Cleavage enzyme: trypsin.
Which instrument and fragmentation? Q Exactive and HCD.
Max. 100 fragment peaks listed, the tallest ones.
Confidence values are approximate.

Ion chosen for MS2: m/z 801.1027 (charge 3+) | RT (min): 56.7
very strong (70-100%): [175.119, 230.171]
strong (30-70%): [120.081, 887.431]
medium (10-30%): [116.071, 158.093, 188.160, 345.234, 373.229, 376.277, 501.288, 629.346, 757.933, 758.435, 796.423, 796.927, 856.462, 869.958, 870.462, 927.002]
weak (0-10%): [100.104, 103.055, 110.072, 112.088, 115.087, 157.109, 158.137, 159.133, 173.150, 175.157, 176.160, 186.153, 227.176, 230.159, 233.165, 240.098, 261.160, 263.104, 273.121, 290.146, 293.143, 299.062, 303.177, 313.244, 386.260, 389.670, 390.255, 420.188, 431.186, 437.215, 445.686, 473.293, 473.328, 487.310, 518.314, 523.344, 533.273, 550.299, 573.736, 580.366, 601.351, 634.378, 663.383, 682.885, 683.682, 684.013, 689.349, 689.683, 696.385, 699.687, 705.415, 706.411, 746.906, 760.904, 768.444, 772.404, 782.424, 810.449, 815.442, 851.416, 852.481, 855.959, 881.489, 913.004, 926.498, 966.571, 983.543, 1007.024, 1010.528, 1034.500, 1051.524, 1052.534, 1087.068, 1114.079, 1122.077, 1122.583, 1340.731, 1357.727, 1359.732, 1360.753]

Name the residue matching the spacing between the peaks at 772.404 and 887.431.
A difference of 115.027 is observed; it matches aspartate (D), residue mass 115.027.

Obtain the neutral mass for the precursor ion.
2400.286 Da. Working: subtract the proton mass 1.00728 from the m/z, then multiply by 3.

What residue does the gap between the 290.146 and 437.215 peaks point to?
With a residue mass of 147.068, phenylalanine (F) matches the gap of 147.069.

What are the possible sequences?
1) [+229.1629]-E[+14.0157]QQE[+14.0157]DFK[+229.1629]EAFLLFDR	90%

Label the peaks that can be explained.
y1 175.119, y2 290.146, y3 437.215, y4 550.299, y5 663.383, y6 810.449, y7 881.489, y8 1010.528, y10++ 757.933, y11++ 815.442, b1 373.229, b2 501.288, b3 629.346, b4 772.404, b5 887.431, b6 1034.500, b7++ 696.385, b8++ 760.904, b9++ 796.423, b10++ 869.958, b11++ 926.498, b14++ 1114.079, y1-H2O 157.109, y1-NH3 158.093, y2-NH3 273.121, y3-NH3 420.188, y4-NH3 533.273, a1 345.234, a2 473.293, a3 601.351, internal LL 227.176, internal FL-CO 233.165, internal FL 261.160, internal DF 263.104, internal K[+229.1629]E 487.310, internal FK[+229.1629]E 634.378, internal FK[+229.1629]EA 705.415, immonium R-NH3 112.088, immonium F 120.081, whole tag 230.171, y10++ iso1 758.435, b9++ iso1 796.927, b10++ iso1 870.462, b11++ iso1 927.002